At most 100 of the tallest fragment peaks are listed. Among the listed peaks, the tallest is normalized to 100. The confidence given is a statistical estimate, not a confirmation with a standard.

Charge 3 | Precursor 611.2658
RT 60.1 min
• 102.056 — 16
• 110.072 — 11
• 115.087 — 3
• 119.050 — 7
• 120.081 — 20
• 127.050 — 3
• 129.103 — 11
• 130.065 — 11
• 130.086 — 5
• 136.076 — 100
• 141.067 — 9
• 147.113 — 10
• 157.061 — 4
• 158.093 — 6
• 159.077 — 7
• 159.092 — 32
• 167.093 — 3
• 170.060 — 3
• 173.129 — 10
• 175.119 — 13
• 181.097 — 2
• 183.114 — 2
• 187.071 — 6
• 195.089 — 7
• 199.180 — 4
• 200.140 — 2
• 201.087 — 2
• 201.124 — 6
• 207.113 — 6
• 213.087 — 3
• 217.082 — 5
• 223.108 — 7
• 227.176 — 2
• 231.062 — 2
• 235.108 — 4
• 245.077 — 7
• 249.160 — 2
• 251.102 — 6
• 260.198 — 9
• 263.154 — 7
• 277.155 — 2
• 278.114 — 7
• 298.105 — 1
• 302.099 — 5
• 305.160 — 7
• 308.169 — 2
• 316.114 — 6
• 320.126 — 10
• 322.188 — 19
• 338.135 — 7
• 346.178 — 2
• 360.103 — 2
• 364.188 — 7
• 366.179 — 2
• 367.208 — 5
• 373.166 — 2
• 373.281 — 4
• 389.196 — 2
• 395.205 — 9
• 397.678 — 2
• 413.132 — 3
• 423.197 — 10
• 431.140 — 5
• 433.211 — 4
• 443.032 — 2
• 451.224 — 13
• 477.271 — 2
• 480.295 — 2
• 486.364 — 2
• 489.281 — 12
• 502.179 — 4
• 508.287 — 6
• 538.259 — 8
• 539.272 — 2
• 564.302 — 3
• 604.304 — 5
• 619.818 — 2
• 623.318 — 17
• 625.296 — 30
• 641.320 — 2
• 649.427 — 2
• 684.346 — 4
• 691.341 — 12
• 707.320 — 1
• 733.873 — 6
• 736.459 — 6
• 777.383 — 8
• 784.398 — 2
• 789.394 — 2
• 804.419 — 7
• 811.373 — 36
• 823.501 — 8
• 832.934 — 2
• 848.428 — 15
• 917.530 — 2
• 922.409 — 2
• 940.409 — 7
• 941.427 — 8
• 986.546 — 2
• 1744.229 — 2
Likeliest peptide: ADDEAYNIEWSSEFR
Estimated confidence: 0.99
Mods: none | Calculated mass: 1830.7697 Da | Matched intensity: 52% | Bond coverage: 11 of 14 | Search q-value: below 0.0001
Matched peaks: 102.056 E immonium, 120.081 F immonium, 136.076 Y immonium, 158.093 y1-NH3, 159.077 a2, 159.092 W immonium, 175.119 y1, 187.071 b2, 201.087 int(EA), 207.113 int(AY-CO), 217.082 int(SE), 231.062 int(DD), 235.108 int(AY), 245.077 int(DE), 278.114 int(YN), 298.105 int(DEA-H2O), 302.099 b3, 305.160 y2-NH3, 316.114 int(DEA), 322.188 y2, 360.103 int(DDE), 397.678 y6-NH3++, 413.132 b4-H2O, 431.140 b4, 433.211 y3-H2O, 451.224 y3, 502.179 b5, 538.259 y4, 625.296 y5, 811.373 y6, 922.409 y7-H2O, 940.409 y7
Probable second peptide in the scan: SIGHIDPGAYSSYLIIK [z=3] - 147.113 y1, 201.124 b2, 260.198 y2, 373.281 y3, 395.205 b4, 486.364 y4, 508.287 b5, 623.318 b6, 649.427 y5, 736.459 y6, 848.428 b9

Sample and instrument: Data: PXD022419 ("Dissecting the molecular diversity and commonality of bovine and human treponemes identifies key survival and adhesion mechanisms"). Sample details: material: cell pellet. Protease: trypsin. Mass spectrometer: Q Exactive.